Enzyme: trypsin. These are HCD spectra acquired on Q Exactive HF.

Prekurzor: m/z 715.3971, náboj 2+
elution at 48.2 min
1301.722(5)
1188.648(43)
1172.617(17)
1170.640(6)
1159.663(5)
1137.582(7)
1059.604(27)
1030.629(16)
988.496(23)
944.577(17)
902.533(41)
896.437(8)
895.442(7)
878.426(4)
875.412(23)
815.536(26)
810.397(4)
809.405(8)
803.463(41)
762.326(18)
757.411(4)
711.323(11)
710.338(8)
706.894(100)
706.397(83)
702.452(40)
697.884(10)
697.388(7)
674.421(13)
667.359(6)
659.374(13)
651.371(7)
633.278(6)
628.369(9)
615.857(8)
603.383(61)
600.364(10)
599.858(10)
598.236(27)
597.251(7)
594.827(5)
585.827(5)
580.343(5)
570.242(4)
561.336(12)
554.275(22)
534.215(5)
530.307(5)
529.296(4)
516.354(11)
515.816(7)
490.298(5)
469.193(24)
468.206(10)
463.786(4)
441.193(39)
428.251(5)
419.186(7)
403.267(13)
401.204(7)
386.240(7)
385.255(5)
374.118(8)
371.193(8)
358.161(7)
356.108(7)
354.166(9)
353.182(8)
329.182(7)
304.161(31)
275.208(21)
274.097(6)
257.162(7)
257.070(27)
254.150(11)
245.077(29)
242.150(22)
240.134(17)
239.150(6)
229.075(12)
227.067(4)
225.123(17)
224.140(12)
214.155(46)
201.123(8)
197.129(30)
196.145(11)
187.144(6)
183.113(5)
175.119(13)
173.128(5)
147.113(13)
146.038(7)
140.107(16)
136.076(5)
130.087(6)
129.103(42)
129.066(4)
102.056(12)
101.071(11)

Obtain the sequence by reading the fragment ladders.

The precursor appears at m/z 715.3971 with charge 2+; its neutral mass is 1428.780 Da.

From the C-terminus, the y series, with water plus one proton (19.018) as its origin:
y1 147.113: +128.095 = K
y2 275.208: +128.095 = K
y3 403.267: +128.059 = Q
y4 516.354: +113.087 = L/I
y5 603.383: +87.029 = S
y6 702.452: +99.069 = V
y7 815.536: +113.084 = L/I
y8 944.577: +129.041 = E
y9 1059.604: +115.027 = D
y10 1188.648: +129.044 = E
y11 1301.722: +113.074 = L/I
Between the last y ion and the whole peptide (MH+): 128.06 = Q

The b series is read from the N-terminus and starts from a proton (1.007):
b2 242.150: +241.143 = a gap that may be L/I + Q (this step gives no order)
b3 371.193: +129.043 = E

The matching peptide is QLEDELVSLQKK; 1428.782 Da is its calculated mass. Note that the steps do not separate L from I.

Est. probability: 0.99
Explained peaks: 147.11: y1 | 275.21: y2 | 403.27: y3 | 516.35: y4 | 603.38: y5 | 702.45: y6 | 815.54: y7 | 944.58: y8 | 1059.60: y9 | 530.31: y9^2 | 1188.65: y10 | 594.83: y10^2 | 1301.72: y11 | 651.37: y11^2 | 242.15: b2 | 371.19: b3 | 129.10: y1-H2O | 130.09: y1-NH3 | 385.26: y3-H2O | 386.24: y3-NH3 | 463.79: y8-H2O^2 | 1170.64: y10-H2O | 585.83: y10-H2O^2 | 224.14: b2-H2O | 225.12: b2-NH3 | 353.18: b3-H2O | 354.17: b3-NH3 | 468.21: b4-H2O | 469.19: b4-NH3 | 597.25: b5-H2O | 598.24: b5-NH3 | 710.34: b6-H2O | 711.32: b6-NH3 | 809.41: b7-H2O | 896.44: b8-H2O | 1137.58: b10-H2O | 101.07: a1 | 214.16: a2 | 706.40: precursor-H2O^2 | 173.13: int(SL-CO) | 183.11: int(SL-H2O) | 201.12: int(SL) | 227.07: int(ED-H2O) | 245.08: int(ED) | 257.16: int(QK) | 329.18: int(SLQ) | 356.11: int(EDE-H2O) | 358.16: int(LED) | 374.12: int(EDE) | 428.25: int(VSLQ) | 102.06: E immonium | 706.89: precursor-H2O^2 isotope